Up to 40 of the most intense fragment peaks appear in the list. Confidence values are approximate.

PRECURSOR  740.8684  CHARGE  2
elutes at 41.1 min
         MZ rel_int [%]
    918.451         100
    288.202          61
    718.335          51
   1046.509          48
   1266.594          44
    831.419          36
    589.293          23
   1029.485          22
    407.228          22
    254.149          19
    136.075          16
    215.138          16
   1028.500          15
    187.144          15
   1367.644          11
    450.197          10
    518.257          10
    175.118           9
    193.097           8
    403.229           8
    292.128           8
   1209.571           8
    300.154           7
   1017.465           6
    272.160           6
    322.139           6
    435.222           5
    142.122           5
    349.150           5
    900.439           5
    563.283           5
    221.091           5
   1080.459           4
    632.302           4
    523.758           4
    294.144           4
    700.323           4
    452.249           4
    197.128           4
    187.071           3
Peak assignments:
918.451  y8
288.202  y2
718.335  y6
1046.509  y9
1266.594  y11
831.419  y7
589.293  y5
1029.485  y9-NH3
407.228  a4
254.149  b3-H2O
136.075  imm Y
215.138  b2
1028.500  y9-H2O
187.144  a2
1367.644  y12
450.197  TGYQ internal
518.257  y4
175.118  y1
193.097  GY-CO internal
403.229  y3
292.128  YQ internal
1209.571  y10
272.160  b3
322.139  TGY internal
435.222  b4
349.150  GYQ internal
900.439  y8-H2O
563.283  b5
221.091  GY internal
632.302  b6-H2O
523.758  y9 2+
700.323  y6-H2O
197.128  b2-H2O
187.071  AD internal
Assignment: ITGYQSIEADDIR (prob. 99%)
Modified residues: none
Molecular formula: C63H101N17O24
Theoretical neutral mass: 1479.7205 Da
Precursor mass error: +1.2 ppm
Share of listed intensity explained: 95%
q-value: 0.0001
Taxon: Staphylococcus aureus
Measured neutral mass: 1479.722 Da
Order taken from the database: none

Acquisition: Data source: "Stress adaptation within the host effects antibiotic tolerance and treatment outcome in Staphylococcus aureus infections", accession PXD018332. The sample was obtained from Staphylococcus aureus. Recorded for this sample: extract: insoluble protein fraction, trypsin digest. Protein cleavage by trypsin. Acquired on Q Exactive.